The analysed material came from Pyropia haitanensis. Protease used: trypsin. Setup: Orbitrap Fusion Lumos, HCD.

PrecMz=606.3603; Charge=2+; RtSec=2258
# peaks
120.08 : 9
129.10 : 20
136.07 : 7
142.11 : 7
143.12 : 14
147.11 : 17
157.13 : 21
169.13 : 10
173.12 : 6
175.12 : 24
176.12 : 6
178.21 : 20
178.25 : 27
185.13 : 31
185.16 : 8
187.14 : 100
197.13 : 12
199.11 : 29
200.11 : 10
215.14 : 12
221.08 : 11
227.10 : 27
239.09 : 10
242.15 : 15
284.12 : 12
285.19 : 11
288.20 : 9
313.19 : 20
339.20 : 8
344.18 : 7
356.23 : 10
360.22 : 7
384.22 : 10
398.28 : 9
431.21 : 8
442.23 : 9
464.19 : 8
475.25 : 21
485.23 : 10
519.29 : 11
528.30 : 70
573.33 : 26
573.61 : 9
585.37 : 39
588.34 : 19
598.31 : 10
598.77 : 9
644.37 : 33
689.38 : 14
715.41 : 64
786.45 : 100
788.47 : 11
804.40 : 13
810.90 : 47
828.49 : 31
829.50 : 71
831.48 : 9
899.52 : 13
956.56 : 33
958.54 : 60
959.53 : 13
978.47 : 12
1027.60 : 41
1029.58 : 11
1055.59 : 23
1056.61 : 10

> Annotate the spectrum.
ion	m/z
y1	175.12
y2	288.20
y5	573.33
y6	644.37
y7	715.41
y8	786.45
y9	899.52
y10	956.56
y11	1027.60
b2	185.13
b4	313.19
a2	157.13
a4	285.19
int. AAG	200.11
int. AGL	242.15

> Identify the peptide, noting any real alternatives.
1) LAAGLAAAGVELR - high, 99%

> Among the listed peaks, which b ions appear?
b2 and b4.

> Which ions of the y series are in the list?
y1, y2, y5, y6, y7, y8, y9, y10 and y11.